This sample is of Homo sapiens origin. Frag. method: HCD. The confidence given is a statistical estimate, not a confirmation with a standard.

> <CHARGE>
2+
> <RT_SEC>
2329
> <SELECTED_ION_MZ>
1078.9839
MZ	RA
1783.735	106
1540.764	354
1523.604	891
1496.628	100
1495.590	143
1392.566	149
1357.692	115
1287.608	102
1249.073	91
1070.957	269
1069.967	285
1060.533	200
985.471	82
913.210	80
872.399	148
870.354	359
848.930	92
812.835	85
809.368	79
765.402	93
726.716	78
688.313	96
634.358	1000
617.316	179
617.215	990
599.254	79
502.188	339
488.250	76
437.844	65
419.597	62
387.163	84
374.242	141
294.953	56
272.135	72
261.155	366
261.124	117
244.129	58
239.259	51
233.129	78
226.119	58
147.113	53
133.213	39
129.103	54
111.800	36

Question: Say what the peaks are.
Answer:
129.103	y1-H2O
147.113	y1
233.129	PY-CO internal
244.129	y2-NH3
261.124	PY internal
261.155	y2
272.135	b2
374.242	y3
387.163	b3
488.250	PYLN internal
502.188	b4
617.215	b5
634.358	y5
765.402	y6
870.354	b8
985.471	y8
1069.967	prec-H2O++
1287.608	y11
1392.566	b13
1523.604	b14
1540.764	y14
1783.735	b16

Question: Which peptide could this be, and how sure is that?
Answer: RDDDDGPVSSQGYMPYLNK
Match confidence: very high, 99%

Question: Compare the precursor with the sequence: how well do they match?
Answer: A theoretical m/z of 1078.9813 puts the error at +2.4 ppm.